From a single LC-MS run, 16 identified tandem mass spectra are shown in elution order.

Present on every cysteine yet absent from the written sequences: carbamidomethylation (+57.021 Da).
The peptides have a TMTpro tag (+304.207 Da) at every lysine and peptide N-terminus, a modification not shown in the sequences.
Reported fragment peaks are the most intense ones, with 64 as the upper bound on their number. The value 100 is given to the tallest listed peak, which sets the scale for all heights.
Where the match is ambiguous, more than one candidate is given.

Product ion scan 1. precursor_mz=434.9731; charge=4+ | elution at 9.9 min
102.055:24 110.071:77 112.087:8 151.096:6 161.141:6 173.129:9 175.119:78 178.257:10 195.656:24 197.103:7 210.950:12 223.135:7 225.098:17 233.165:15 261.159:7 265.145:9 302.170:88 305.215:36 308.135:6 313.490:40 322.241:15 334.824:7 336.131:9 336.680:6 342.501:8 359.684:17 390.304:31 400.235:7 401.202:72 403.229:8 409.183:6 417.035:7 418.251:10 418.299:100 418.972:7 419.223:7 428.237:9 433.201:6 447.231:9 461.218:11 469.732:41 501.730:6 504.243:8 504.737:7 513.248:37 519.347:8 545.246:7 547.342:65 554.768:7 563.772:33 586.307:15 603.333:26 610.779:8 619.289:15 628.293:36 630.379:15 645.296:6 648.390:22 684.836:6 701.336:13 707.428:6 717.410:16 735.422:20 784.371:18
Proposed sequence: IETSHM(ox)DGTNRR (confidence 99%)
Modified residues: oxidation on M6
Mass error: +2.1 ppm
Intensity explained: 71%
Order not shown by the fragments: G8-T9, N10-R11
Fragment matches: 102.055 (imm(E)) | 110.071 (imm(H)) | 112.087 (imm(R-NH3)) | 175.119 (y1) | 197.103 (int(SH-CO)) | 223.135 (y3^2+) | 225.098 (int(SH)) | 265.145 (y4-NH3^2+) | 302.170 (y5^2+) | 305.215 (cleaved tag) | 334.824 (y8^3+) | 359.684 (y6^2+) | 390.304 (a1) | 401.202 (y7-CH4SO^2+) | 418.299 (b1) | 418.972 (precursor-CH4SO^4+) | 419.223 (precursor-CH4SO^4+ isotope) | 428.237 (y3-NH3) | 433.201 (y7^2+) | 469.732 (y8-CH4SO^2+) | 501.730 (y8^2+) | 513.248 (y9-CH4SO^2+) | 519.347 (a2) | 545.246 (y9^2+) | 547.342 (b2) | 586.307 (y5-NH3) | 603.333 (y5) | 630.379 (b3-H2O) | 648.390 (b3) | 701.336 (y6-NH3) | 707.428 (a4) | 717.410 (b4-H2O) | 735.422 (b4)

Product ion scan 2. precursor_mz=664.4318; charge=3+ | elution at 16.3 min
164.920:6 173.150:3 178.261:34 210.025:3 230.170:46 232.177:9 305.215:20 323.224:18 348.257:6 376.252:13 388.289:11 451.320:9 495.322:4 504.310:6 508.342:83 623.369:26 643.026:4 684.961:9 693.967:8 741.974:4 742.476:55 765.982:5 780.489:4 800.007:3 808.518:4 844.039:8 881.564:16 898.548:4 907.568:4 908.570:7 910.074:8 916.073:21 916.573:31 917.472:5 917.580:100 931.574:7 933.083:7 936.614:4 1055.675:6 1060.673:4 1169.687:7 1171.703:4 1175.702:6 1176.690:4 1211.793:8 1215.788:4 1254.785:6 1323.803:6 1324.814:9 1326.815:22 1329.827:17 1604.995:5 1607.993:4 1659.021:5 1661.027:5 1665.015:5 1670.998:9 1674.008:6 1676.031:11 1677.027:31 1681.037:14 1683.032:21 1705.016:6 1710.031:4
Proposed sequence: AQKKDGK (confidence 99%)
Modified residues: only the fixed ones
Mass error: +2.7 ppm
Intensity explained: 29%
Order not shown by the fragments: none
Fragment matches: 305.215 (cleaved tag) | 348.257 (a1) | 376.252 (b1) | 451.320 (y1) | 504.310 (b2) | 508.342 (y2) | 623.369 (y3) | 684.961 (b4^2+) | 742.476 (b5^2+) | 800.007 (y6-NH3^2+) | 808.518 (y6^2+) | 936.614 (b3) | 1055.675 (y4)

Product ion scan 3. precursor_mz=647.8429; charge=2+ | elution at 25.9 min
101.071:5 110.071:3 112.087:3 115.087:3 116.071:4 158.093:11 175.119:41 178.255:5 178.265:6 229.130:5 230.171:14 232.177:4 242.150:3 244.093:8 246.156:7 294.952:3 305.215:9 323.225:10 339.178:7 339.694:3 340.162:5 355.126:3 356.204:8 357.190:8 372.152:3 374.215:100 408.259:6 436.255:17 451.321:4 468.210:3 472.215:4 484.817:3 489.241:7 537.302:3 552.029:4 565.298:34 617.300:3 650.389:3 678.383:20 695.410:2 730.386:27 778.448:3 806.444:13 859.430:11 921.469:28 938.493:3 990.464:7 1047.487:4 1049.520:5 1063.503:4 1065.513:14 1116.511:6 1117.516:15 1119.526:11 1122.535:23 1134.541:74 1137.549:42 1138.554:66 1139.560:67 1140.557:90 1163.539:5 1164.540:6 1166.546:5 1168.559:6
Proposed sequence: MELQDQAR (confidence 99%)
Modified residues: only the fixed ones
Mass error: +3.1 ppm
Intensity explained: 41%
Order not shown by the fragments: none
Fragment matches: 101.071 (imm(Q)) | 112.087 (imm(R-NH3)) | 158.093 (y1-NH3) | 175.119 (y1) | 229.130 (y2-NH3) | 246.156 (y2) | 305.215 (cleaved tag) | 356.204 (y3-H2O) | 357.190 (y3-NH3) | 372.152 (int(QDQ)) | 374.215 (y3) | 408.259 (a1) | 436.255 (b1) | 472.215 (y4-NH3) | 489.241 (y4) | 537.302 (a2) | 565.298 (b2) | 617.300 (y5) | 650.389 (a3) | 678.383 (b3) | 730.386 (y6) | 778.448 (a4) | 806.444 (b4) | 859.430 (y7) | 921.469 (b5) | 1049.520 (b6)

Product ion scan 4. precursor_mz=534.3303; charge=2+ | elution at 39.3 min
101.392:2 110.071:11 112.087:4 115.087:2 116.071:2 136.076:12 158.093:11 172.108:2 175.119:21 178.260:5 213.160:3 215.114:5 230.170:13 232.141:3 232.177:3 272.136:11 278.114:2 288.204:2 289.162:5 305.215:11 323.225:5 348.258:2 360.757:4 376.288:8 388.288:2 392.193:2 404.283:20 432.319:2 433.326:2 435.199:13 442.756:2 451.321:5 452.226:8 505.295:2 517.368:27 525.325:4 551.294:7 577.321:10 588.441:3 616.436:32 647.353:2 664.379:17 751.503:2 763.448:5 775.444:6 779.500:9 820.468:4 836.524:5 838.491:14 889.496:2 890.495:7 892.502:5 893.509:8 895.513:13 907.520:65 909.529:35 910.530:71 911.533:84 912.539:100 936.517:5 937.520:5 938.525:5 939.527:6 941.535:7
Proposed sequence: VLVYGGR (confidence 99%)
Modified residues: only the fixed ones
Mass error: +0.1 ppm
Intensity explained: 32%
Order not shown by the fragments: none
Fragment matches: 112.087 (imm(R-NH3)) | 136.076 (imm(Y)) | 158.093 (y1-NH3) | 175.119 (y1) | 215.114 (y2-NH3) | 232.141 (y2) | 272.136 (y3-NH3) | 278.114 (int(YGG)) | 289.162 (y3) | 305.215 (cleaved tag) | 376.288 (a1) | 404.283 (b1) | 435.199 (y4-NH3) | 452.226 (y4) | 517.368 (b2) | 525.325 (precursor-H2O^2+) | 551.294 (y5) | 588.441 (a3) | 616.436 (b3) | 647.353 (y6-NH3) | 664.379 (y6) | 751.503 (a4) | 779.500 (b4) | 836.524 (b5)

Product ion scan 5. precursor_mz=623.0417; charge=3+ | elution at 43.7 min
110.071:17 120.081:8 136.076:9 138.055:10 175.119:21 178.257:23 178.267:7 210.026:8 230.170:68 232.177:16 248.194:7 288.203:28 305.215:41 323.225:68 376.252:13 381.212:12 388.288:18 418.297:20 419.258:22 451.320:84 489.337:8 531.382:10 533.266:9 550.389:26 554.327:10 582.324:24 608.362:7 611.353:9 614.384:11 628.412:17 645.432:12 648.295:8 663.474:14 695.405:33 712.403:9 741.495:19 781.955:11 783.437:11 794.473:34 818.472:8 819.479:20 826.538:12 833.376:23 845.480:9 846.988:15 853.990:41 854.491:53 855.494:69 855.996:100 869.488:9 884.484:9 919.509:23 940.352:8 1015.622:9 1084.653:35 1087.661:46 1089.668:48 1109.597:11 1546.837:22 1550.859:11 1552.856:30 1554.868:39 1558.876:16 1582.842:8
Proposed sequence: ALRLPQTATCK (confidence 99%)
Modified residues: only the fixed ones
Mass error: +1.4 ppm
Intensity explained: 21%
Order not shown by the fragments: P5-Q6
Fragment matches: 305.215 (cleaved tag) | 323.225 (b3^2+) | 376.252 (b1) | 451.320 (y1) | 489.337 (b2) | 611.353 (y2) | 628.412 (b3-NH3) | 645.432 (b3) | 712.403 (y3) | 741.495 (b4-NH3) | 783.437 (y4) | 884.484 (y5) | 1109.597 (y7)

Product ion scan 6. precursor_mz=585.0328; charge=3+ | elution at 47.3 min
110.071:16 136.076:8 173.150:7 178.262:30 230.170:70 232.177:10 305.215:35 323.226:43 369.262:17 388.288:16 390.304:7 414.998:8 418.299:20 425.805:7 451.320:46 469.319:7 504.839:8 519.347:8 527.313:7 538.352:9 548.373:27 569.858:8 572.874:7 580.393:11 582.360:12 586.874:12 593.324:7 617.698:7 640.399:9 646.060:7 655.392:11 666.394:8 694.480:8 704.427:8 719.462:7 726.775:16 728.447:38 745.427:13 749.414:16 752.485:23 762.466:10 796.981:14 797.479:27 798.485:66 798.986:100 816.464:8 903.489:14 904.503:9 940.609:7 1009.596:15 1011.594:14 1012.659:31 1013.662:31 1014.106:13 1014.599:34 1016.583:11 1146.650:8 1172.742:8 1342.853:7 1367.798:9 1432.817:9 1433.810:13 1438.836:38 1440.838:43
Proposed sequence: KISAYMK (confidence 90%)
Modified residues: only the fixed ones
Mass error: -1.4 ppm
Intensity explained: 16%
Order not shown by the fragments: none
Fragment matches: 136.076 (imm(Y)) | 305.215 (cleaved tag) | 369.262 (b1^2+) | 425.805 (b2^2+) | 451.320 (y1) | 469.319 (b3^2+) | 504.839 (b4^2+) | 582.360 (y2) | 745.427 (y3) | 816.464 (y4) | 903.489 (y5) | 1016.583 (y6)

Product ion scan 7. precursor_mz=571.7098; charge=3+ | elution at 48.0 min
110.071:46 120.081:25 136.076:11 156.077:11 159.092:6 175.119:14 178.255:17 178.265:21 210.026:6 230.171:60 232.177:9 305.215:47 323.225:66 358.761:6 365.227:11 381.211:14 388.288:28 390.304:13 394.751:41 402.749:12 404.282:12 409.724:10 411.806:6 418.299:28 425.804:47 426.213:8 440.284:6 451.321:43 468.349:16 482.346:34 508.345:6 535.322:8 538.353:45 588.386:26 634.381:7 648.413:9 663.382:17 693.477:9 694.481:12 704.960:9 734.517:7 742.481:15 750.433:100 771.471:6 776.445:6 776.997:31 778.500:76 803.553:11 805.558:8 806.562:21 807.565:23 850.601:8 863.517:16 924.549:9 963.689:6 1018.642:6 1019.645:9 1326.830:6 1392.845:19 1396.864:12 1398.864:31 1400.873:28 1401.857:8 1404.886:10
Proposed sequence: LKIPDSK (confidence 99%)
Modified residues: only the fixed ones
Mass error: +3.4 ppm
Intensity explained: 33%
Order not shown by the fragments: P4-D5
Fragment matches: 305.215 (cleaved tag) | 390.304 (a1) | 418.299 (b1) | 425.804 (b2^2+) | 451.321 (y1) | 482.346 (b3^2+) | 538.353 (y2) | 588.386 (b5^2+) | 648.413 (y6^2+) | 750.433 (y4) | 850.601 (b2) | 863.517 (y5) | 963.689 (b3)

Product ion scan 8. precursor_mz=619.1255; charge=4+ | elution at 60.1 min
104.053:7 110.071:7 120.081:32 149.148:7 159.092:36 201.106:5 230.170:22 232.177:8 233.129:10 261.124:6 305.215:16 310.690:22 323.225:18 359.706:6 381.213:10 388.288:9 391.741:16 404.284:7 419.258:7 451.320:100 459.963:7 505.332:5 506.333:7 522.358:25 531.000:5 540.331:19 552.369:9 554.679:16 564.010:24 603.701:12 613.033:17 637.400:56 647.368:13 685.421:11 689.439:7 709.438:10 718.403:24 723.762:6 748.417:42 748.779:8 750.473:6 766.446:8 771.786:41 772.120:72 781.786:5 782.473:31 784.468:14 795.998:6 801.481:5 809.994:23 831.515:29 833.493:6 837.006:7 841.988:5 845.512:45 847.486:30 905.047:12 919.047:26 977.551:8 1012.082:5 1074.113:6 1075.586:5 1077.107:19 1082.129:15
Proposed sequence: KILREEGPSAFWK (confidence 90%)
Modified residues: only the fixed ones
Mass error: +2.2 ppm
Intensity explained: 43%
Order not shown by the fragments: K1-E6, G7-S9
Fragment matches: 120.081 (imm(F)) | 159.092 (imm(W)) | 305.215 (cleaved tag) | 310.690 (y2-NH3^2+) | 451.320 (y1) | 459.963 (b6^3+) | 540.331 (b9^3+) | 564.010 (b10^3+) | 613.033 (b11^3+) | 637.400 (y2) | 689.439 (b6^2+) | 709.438 (b7-NH3^2+) | 784.468 (y3) | 801.481 (b9-NH3^2+) | 809.994 (b9^2+) | 837.006 (b10-NH3^2+) | 845.512 (b10^2+) | 919.047 (b11^2+) | 1012.082 (b12^2+)

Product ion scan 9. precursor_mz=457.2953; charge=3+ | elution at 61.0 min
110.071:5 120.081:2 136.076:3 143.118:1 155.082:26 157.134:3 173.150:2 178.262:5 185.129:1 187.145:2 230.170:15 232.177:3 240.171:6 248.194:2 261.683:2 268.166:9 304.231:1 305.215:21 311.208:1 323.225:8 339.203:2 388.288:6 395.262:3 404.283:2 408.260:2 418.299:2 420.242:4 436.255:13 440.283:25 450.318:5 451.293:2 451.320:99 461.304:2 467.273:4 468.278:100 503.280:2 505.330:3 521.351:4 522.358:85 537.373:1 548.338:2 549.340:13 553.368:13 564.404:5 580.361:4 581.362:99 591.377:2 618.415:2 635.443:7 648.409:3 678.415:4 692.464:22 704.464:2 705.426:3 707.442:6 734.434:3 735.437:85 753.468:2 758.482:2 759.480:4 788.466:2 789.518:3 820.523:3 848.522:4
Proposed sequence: YLPGLAK (confidence 99%)
Modified residues: only the fixed ones
Mass error: +1.1 ppm
Intensity explained: 81%
Order not shown by the fragments: none
Fragment matches: 136.076 (imm(Y)) | 155.082 (int(PG)) | 157.134 (int(LA-CO)) | 185.129 (int(LA)) | 261.683 (y2^2+) | 268.166 (int(LPG)) | 305.215 (cleaved tag) | 339.203 (int(PGLA)) | 395.262 (y5^2+) | 440.283 (a1) | 451.293 (precursor-H2O^3+) | 451.320 (y1) | 468.278 (b1) | 505.330 (y2-NH3) | 522.358 (y2) | 553.368 (a2) | 581.362 (b2) | 618.415 (y3-NH3) | 635.443 (y3) | 678.415 (b3) | 692.464 (y4) | 707.442 (a4) | 735.437 (b4) | 789.518 (y5) | 820.523 (a5) | 848.522 (b5)

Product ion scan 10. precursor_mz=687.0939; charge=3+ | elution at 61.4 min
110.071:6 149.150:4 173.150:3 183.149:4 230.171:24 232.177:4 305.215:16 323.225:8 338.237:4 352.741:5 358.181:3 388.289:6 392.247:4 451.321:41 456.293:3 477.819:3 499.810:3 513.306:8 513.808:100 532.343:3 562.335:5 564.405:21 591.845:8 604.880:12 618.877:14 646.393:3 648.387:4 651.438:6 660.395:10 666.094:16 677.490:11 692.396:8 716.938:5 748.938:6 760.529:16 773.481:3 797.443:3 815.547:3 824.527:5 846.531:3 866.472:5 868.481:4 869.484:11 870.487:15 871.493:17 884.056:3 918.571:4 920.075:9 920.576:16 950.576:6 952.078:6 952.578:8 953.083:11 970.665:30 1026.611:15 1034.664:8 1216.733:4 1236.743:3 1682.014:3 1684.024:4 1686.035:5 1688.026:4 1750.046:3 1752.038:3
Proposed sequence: KCGVEIISLK (confidence 90%)
Modified residues: only the fixed ones
Mass error: -4.6 ppm
Intensity explained: 16%
Order not shown by the fragments: K1-E5
Fragment matches: 305.215 (cleaved tag) | 451.321 (y1) | 564.405 (y2) | 591.845 (b5^2+) | 648.387 (b6^2+) | 651.438 (y3)
Likely interfering peptide: SKSDPIM(ox)LLK/3 at m/z 687.43, with 677.490 (y3) | 824.527 (y4) | 1026.611 (b4) | 1034.664 (y6) | 1236.743 (b6)

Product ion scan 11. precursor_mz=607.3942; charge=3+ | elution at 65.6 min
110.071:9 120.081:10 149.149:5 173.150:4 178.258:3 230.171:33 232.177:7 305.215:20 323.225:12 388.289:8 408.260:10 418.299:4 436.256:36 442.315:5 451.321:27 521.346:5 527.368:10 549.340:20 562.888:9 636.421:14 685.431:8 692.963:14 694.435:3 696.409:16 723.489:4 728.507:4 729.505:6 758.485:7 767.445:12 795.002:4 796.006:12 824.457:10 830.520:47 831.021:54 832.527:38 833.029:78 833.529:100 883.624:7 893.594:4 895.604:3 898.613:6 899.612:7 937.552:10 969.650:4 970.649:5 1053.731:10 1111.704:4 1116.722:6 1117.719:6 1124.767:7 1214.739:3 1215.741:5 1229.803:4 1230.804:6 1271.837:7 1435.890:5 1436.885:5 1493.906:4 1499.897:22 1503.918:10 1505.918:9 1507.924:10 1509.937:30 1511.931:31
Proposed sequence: MIFAGIKK (confidence 99%)
Modified residues: only the fixed ones
Mass error: +1.8 ppm
Intensity explained: 29%
Order not shown by the fragments: G5-I6
Fragment matches: 120.081 (imm(F)) | 305.215 (cleaved tag) | 408.260 (a1) | 436.256 (b1) | 442.315 (y2^2+) | 451.321 (y1) | 521.346 (a2) | 527.368 (y4^2+) | 549.340 (b2) | 562.888 (y5^2+) | 636.421 (y6^2+) | 685.431 (b7^2+) | 692.963 (y7^2+) | 696.409 (b3) | 767.445 (b4) | 883.624 (y2) | 937.552 (b6) | 1053.731 (y4) | 1124.767 (y5) | 1271.837 (y6)

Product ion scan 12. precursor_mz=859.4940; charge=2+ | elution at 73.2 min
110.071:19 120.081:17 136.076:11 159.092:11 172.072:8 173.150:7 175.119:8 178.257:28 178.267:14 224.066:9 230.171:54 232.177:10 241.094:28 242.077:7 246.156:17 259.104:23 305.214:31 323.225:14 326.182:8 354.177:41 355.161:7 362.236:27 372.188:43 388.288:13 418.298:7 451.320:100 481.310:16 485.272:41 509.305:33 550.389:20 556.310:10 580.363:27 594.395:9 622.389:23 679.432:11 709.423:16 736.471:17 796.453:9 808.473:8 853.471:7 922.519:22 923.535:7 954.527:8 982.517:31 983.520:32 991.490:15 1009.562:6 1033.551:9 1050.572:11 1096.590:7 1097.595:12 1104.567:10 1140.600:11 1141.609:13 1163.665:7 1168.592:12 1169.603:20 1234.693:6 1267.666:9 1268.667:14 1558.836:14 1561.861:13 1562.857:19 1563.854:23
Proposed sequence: GFLSSGEWVK (confidence 99%)
Modified residues: only the fixed ones
Mass error: +2.2 ppm
Intensity explained: 42%
Order not shown by the fragments: none
Fragment matches: 120.081 (imm(F)) | 159.092 (imm(W)) | 305.214 (cleaved tag) | 362.236 (b1) | 451.320 (y1) | 481.310 (a2) | 509.305 (b2) | 550.389 (y2) | 594.395 (a3) | 622.389 (b3) | 709.423 (b4) | 736.471 (y3) | 796.453 (b5) | 853.471 (b6) | 954.527 (a7) | 982.517 (b7) | 983.520 (b7 isotope) | 1009.562 (y6) | 1096.590 (y7) | 1140.600 (a8) | 1141.609 (a8 isotope) | 1168.592 (b8) | 1267.666 (b9) | 1268.667 (b9 isotope)

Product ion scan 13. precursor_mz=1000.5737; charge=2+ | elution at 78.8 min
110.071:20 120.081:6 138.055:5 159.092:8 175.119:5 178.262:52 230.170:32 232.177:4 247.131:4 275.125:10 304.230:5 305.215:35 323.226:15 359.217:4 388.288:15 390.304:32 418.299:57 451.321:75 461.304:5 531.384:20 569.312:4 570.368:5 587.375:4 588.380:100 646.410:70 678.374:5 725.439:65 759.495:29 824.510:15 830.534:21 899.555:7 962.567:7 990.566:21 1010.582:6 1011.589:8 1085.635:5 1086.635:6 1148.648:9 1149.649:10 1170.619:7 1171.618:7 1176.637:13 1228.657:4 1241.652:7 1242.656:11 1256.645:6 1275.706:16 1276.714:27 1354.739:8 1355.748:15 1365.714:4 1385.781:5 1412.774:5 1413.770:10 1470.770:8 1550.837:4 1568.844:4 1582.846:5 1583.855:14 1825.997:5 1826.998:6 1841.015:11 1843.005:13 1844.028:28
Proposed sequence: ILDIACWVHHK (confidence 99%)
Modified residues: only the fixed ones
Mass error: +0.3 ppm
Intensity explained: 67%
Order not shown by the fragments: none
Fragment matches: 110.071 (imm(H)) | 159.092 (imm(W)) | 247.131 (int(HH-CO)) | 275.125 (int(HH)) | 305.215 (cleaved tag) | 390.304 (a1) | 418.299 (b1) | 451.321 (y1) | 531.384 (b2) | 570.368 (y2-H2O) | 588.380 (y2) | 646.410 (b3) | 725.439 (y3) | 759.495 (b4) | 824.510 (y4) | 830.534 (b5) | 962.567 (a6) | 990.566 (b6) | 1010.582 (y5) | 1148.648 (a7) | 1149.649 (a7 isotope) | 1170.619 (y6) | 1171.618 (y6 isotope) | 1176.637 (b7) | 1241.652 (y7) | 1242.656 (y7 isotope) | 1275.706 (b8) | 1354.739 (y8) | 1412.774 (b9) | 1582.846 (y10)

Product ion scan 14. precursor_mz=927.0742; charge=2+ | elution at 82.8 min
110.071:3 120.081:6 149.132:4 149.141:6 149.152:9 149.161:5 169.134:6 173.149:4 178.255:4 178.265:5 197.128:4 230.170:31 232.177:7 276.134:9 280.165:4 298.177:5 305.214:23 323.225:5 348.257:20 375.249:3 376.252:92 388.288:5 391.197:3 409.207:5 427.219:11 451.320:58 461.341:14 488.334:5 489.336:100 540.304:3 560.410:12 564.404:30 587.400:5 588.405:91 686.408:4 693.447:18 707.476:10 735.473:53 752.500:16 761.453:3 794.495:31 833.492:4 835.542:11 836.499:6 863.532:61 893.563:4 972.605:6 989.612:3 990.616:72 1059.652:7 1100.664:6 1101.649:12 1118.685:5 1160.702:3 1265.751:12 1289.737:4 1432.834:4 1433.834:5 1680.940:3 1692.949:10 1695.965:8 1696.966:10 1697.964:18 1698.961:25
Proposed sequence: ALVFQPVTELK (confidence 99%)
Modified residues: only the fixed ones
Mass error: +1.0 ppm
Intensity explained: 78%
Order not shown by the fragments: none
Fragment matches: 120.081 (imm(F)) | 169.134 (int(PV-CO)) | 197.128 (int(PV)) | 276.134 (int(FQ)) | 280.165 (int(PVT-H2O)) | 298.177 (int(PVT)) | 305.214 (cleaved tag) | 348.257 (a1) | 376.252 (b1) | 427.219 (int(PVTE)) | 451.320 (y1) | 461.341 (a2) | 489.336 (b2) | 540.304 (int(PVTEL)) | 560.410 (a3) | 564.404 (y2) | 588.405 (b3) | 693.447 (y3) | 707.476 (a4) | 735.473 (b4) | 794.495 (y4) | 835.542 (a5) | 863.532 (b5) | 893.563 (y5) | 972.605 (y6-H2O) | 990.616 (y6) | 1059.652 (b7) | 1100.664 (y7-H2O) | 1101.649 (y7-NH3) | 1118.685 (y7) | 1160.702 (b8) | 1265.751 (y8) | 1289.737 (b9)

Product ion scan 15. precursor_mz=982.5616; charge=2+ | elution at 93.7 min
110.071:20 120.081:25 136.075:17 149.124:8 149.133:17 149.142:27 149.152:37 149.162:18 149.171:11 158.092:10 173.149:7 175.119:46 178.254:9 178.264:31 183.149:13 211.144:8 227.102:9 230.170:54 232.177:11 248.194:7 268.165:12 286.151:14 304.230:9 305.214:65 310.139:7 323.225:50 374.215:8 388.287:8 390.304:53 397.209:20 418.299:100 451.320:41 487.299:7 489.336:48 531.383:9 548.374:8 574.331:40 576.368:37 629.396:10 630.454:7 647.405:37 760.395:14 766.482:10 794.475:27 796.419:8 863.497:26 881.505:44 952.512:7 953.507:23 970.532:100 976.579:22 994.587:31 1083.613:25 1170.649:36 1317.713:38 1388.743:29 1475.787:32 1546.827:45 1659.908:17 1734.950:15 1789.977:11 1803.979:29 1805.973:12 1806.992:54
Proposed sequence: LASAFSLPIGESLAQR (confidence 99%)
Modified residues: only the fixed ones
Mass error: +1.2 ppm
Intensity explained: 65%
Order not shown by the fragments: P8-I9, G10-E11, A14-Q15
Fragment matches: 120.081 (imm(F)) | 158.092 (y1-NH3) | 175.119 (y1) | 183.149 (int(LP-CO)) | 211.144 (int(LP)) | 268.165 (int(PIG)) | 286.151 (y2-NH3) | 305.214 (cleaved tag) | 374.215 (y3) | 390.304 (a1) | 397.209 (int(PIGE)) | 418.299 (b1) | 487.299 (y4) | 489.336 (b2) | 548.374 (a3) | 574.331 (y5) | 576.368 (b3) | 629.396 (b4-H2O) | 647.405 (b4) | 760.395 (y7) | 766.482 (a5) | 794.475 (b5) | 863.497 (b6-H2O) | 881.505 (b6) | 953.507 (y9-NH3) | 970.532 (y9) | 976.579 (b7-H2O) | 994.587 (b7) | 1083.613 (y10) | 1170.649 (y11) | 1317.713 (y12) | 1388.743 (y13) | 1475.787 (y14) | 1546.827 (y15)

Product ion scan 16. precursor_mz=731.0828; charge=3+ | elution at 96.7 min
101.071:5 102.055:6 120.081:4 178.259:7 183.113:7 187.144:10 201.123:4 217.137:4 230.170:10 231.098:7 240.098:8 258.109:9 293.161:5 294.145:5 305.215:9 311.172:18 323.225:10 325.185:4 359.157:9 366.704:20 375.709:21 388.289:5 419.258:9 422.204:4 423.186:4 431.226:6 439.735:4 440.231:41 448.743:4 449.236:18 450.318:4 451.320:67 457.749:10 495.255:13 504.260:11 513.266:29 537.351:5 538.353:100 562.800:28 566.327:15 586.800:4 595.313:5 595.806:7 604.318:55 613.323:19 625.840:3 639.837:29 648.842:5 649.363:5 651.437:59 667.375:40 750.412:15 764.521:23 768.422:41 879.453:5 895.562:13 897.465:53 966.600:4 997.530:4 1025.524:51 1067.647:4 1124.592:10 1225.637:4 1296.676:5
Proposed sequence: NFTTEQVTAMLLSK (confidence 99%)
Modified residues: only the fixed ones
Mass error: +2.3 ppm
Intensity explained: 58%
Order not shown by the fragments: none
Fragment matches: 101.071 (imm(Q)) | 102.055 (imm(E)) | 120.081 (imm(F)) | 183.113 (int(VT-H2O)) | 201.123 (int(VT)) | 231.098 (int(TE)) | 240.098 (int(EQ-H2O)) | 258.109 (int(EQ)) | 305.215 (cleaved tag) | 359.157 (int(TEQ)) | 419.258 (b1) | 451.320 (y1) | 538.353 (y2) | 566.327 (b2) | 649.363 (b3-H2O) | 651.437 (y3) | 667.375 (b3) | 750.412 (b4-H2O) | 764.521 (y4) | 768.422 (b4) | 879.453 (b5-H2O) | 895.562 (y5) | 897.465 (b5) | 966.600 (y6) | 997.530 (a6) | 1025.524 (b6) | 1067.647 (y7) | 1124.592 (b7) | 1225.637 (b8) | 1296.676 (b9)

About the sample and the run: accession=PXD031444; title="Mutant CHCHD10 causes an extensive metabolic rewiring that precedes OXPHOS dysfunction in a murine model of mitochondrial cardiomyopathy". The sample was obtained from Mus musculus. The sample: material: heart. Peptides were generated by digestion with trypsin. Spectra from Orbitrap Fusion Lumos, fragmentation method HCD.